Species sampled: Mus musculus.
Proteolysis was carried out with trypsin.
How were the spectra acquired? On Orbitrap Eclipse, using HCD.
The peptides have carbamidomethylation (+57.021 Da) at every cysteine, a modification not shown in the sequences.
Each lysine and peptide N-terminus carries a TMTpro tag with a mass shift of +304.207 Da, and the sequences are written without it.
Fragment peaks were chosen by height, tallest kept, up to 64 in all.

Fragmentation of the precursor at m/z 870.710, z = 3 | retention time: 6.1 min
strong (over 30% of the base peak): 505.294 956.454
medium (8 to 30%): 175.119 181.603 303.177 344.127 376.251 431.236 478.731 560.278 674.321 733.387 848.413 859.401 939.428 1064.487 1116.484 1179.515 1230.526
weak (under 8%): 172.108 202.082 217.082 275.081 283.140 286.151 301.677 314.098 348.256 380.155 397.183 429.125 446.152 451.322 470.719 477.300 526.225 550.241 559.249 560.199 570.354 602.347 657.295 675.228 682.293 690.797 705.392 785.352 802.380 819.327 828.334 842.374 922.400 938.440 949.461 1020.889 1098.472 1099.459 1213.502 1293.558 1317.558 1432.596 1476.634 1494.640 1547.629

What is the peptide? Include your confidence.
* AEPMDTDDNSNCPGQNEQQR (very strong)

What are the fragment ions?
175.119 (y1), 202.082 (internal NS), 217.082 (internal DT), 275.081 (internal NC), 283.140 (internal PGQ), 286.151 (y2-NH3), 303.177 (y2), 344.127 (internal PMD), 348.256 (a1), 376.251 (b1), 397.183 (internal PGQN), 431.236 (y3), 446.152 (internal TDDN), 477.300 (a2), 478.731 (y8^2), 505.294 (b2), 526.225 (internal PGQNE), 560.199 (internal PMDTD), 560.278 (y4), 602.347 (b3), 657.295 (y5-NH3), 674.321 (y5), 675.228 (internal PMDTDD), 705.392 (a4), 733.387 (b4), 785.352 (y6-NH3), 802.380 (y6), 842.374 (y7-NH3), 848.413 (b5), 859.401 (y7), 938.440 (y8-H2O), 939.428 (y8-NH3), 949.461 (b6), 956.454 (y8), 1064.487 (b7), 1098.472 (y9-H2O), 1099.459 (y9-NH3), 1116.484 (y9), 1179.515 (b8), 1213.502 (y10-NH3), 1230.526 (y10), 1293.558 (b9), 1317.558 (y11), 1476.634 (b11-H2O), 1494.640 (b11)

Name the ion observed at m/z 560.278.
m/z 560.278 represents y4, namely the last 4 residues (EQQR), charge 1+.

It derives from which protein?
Mediator of RNA polymerase II transcription subunit 7 (Med7, Q9CZB6), residues 186 to 205.

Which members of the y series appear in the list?
y1, y2, y3, y4, y5, y6, y7, y8, y9, y10 and y11.

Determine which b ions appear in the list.
b1, b2, b3, b4, b5, b6, b7, b8, b9 and b11.